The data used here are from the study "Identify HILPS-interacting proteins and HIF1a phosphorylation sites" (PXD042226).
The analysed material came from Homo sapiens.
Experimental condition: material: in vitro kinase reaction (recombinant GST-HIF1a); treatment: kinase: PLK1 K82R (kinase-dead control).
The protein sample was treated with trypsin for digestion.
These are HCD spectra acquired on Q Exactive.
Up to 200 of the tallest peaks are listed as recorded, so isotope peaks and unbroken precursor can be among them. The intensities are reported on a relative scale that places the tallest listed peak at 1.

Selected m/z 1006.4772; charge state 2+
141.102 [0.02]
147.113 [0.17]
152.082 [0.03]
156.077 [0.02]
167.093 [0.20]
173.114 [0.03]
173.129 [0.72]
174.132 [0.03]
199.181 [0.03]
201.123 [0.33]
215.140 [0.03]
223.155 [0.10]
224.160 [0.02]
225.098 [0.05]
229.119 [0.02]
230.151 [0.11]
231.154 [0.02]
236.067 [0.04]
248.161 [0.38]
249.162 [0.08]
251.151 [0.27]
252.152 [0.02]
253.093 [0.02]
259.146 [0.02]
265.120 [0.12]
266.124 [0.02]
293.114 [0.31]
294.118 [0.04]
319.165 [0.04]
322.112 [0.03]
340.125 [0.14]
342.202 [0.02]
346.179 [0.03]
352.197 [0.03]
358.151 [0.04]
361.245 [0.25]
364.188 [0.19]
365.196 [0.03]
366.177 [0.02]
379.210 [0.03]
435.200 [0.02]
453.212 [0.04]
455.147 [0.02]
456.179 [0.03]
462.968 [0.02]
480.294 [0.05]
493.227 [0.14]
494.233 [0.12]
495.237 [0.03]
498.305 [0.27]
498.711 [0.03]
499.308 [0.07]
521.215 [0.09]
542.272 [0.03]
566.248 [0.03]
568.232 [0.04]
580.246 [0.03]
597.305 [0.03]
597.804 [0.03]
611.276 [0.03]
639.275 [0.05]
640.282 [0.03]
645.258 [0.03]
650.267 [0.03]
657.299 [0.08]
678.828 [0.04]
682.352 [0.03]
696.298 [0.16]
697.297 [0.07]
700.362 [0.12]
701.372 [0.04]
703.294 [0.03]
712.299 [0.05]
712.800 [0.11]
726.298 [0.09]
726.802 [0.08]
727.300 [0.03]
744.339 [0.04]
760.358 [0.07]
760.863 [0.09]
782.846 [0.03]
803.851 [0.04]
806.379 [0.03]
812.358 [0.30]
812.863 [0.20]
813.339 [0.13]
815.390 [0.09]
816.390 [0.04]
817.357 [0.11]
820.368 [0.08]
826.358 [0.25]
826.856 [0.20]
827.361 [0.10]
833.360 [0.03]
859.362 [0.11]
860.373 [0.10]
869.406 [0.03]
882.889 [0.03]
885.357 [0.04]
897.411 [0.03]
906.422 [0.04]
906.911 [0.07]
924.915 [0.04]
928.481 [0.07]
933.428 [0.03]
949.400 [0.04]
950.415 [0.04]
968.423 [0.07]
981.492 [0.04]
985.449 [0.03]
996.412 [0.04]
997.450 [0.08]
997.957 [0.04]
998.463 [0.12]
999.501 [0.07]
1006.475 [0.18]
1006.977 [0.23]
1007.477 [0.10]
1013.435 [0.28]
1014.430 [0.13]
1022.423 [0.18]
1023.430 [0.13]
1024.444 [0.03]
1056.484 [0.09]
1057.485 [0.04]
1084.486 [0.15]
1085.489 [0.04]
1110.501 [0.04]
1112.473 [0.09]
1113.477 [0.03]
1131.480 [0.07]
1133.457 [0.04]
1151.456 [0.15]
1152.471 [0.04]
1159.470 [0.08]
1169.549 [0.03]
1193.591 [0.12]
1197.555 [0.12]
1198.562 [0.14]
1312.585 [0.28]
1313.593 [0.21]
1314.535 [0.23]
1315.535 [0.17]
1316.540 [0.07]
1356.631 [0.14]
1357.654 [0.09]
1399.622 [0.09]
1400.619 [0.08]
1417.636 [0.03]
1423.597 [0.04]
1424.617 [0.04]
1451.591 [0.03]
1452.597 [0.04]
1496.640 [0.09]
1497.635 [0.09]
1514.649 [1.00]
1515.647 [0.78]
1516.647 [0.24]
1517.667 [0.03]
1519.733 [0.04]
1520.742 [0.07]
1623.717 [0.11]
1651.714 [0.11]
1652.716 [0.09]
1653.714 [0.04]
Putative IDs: {"SIYEYYH[+57.0215]ALDSDHLTK": "90%"}
Modifications: carbamidomethylation on H7
Precursor error: +3.7 ppm
Backbone bonds with an ion: 14 of 15
Protein: Hypoxia-inducible factor 1-alpha (HIF1A, Q16665)
Protein positions: 274-289
Observed mass: 2010.940 Da
Labelled peaks: 147.11 -> y1, 173.13 -> a2, 174.13 -> a2 isotope, 201.12 -> b2, 215.14 -> int. LT, 223.16 -> int. HL-CO, 224.16 -> int. HL-CO isotope, 225.10 -> int. DH-CO, 229.12 -> int. LD, 230.15 -> y2-H2O, 231.15 -> y2-H2O isotope, 248.16 -> y2, 249.16 -> y2 isotope, 251.15 -> int. HL, 252.15 -> int. HL isotope, 253.09 -> int. DH, 265.12 -> int. YE-CO, 266.12 -> int. H[+57.0215]A, 293.11 -> int. YE, 294.12 -> int. YE isotope, 322.11 -> int. SDH-H2O, 340.13 -> int. SDH, 346.18 -> b3-H2O, 352.20 -> int. HLT, 358.15 -> int. YH[+57.0215], 361.25 -> y3, 364.19 -> b3, 366.18 -> int. DHL, 379.21 -> int. H[+57.0215]AL, 453.21 -> int. SDHL, 456.18 -> int. YEY, 480.29 -> y4-H2O, 493.23 -> b4, 494.23 -> int. H[+57.0215]ALD, 495.24 -> int. H[+57.0215]ALD isotope, 498.31 -> y4, 499.31 -> y4 isotope, 521.22 -> int. YYH[+57.0215], 542.27 -> int. YH[+57.0215]AL, 597.31 -> y10++, 597.80 -> y10++ isotope, 678.83 -> y11++, 682.35 -> y6-H2O, 700.36 -> y6, 760.36 -> y12++, 760.86 -> y12++ isotope, 815.39 -> y7, 816.39 -> y7 isotope, 817.36 -> b13-H2O++, 826.36 -> b13++, 826.86 -> b13++ isotope, 827.36 -> b13++ 2nd isotope, 882.89 -> b14++, 897.41 -> y14-H2O++, 906.42 -> y14++, 928.48 -> y8, 933.43 -> b15++, 981.49 -> y9-H2O, 997.45 -> precursor-H2O++, 997.96 -> precursor-H2O++ isotope, 999.50 -> y9, 1006.48 -> precursor++, 1006.98 -> precursor++ isotope, 1007.48 -> precursor++ 2nd isotope, 1013.44 -> b7, 1014.43 -> b7 isotope, 1056.48 -> a8, 1057.49 -> a8 isotope, 1084.49 -> b8, 1085.49 -> b8 isotope, 1193.59 -> y10, 1197.56 -> b9, 1198.56 -> b9 isotope, 1312.59 -> b10, 1313.59 -> b10 isotope, 1356.63 -> y11, 1399.62 -> b11, 1400.62 -> b11 isotope, 1496.64 -> b12-H2O, 1497.64 -> b12-H2O isotope, 1514.65 -> b12, 1515.65 -> b12 isotope, 1516.65 -> b12 2nd isotope, 1519.73 -> y12, 1520.74 -> y12 isotope, 1623.72 -> a13, 1651.71 -> b13, 1652.72 -> b13 isotope, 1653.71 -> b13 2nd isotope